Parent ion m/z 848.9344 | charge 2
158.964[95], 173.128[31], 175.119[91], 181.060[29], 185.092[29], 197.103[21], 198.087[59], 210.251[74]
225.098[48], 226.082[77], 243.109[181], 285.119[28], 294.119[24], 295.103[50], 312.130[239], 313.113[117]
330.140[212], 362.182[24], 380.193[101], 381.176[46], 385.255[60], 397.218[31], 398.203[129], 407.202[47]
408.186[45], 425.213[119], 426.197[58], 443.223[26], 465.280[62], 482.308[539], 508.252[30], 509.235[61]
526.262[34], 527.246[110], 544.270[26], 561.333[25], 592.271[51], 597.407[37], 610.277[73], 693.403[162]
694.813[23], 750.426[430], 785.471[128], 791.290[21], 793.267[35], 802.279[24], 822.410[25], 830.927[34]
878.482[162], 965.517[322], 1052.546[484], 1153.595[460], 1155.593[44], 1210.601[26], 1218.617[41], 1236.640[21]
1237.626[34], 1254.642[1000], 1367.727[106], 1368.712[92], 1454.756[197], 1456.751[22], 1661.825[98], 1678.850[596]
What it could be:
1. QNSITTSSQGPNPPIR [99%]
Modified residues: none
Formula: C70H117N23O26
Calculated monoisotopic mass: 1695.8540 Da
Matched intensity: 70%
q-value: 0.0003
Protein: Uncharacterized protein (NVIE_028900, A0A060HUR1)
Measured neutral mass: 1695.854 Da
Order not fixed by the main ion series: Q1-N2, P11-N12, P14-I15
Peak labels:
* 175.119 = y1
* 385.255 = y3
* 482.308 = y4
* 693.403 = y6
* 750.426 = y7
* 878.482 = y8
* 965.517 = y9
* 1052.546 = y10
* 1153.595 = y11
* 1254.642 = y12
* 1367.727 = y13
* 1454.756 = y14
* 243.109 = b2
* 330.140 = b3
* 443.223 = b4
* 544.270 = b5
* 465.280 = y4-NH3
* 1236.640 = y12-H2O
* 1237.626 = y12-NH3
* 225.098 = b2-H2O
* 226.082 = b2-NH3
* 312.130 = b3-H2O
* 313.113 = b3-NH3
* 425.213 = b4-H2O
* 426.197 = b4-NH3
* 526.262 = b5-H2O
* 527.246 = b5-NH3

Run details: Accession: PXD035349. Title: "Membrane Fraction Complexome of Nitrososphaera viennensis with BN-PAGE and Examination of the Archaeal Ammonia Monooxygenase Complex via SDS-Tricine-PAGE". The sample was obtained from Nitrososphaera viennensis EN76. Recorded for this sample: strain: EN76; material: membrane fraction; medium: freshwater medium with ammonium chloride and pyruvate; setting: continuous bioreactor culture; extract: n-dodecyl-beta-D-maltoside solubilised membrane proteins, gel bands. Enzyme: trypsin. The data come from Q Exactive HF. Where isotope peaks gave a fragment's charge, it was converted to its singly charged m/z.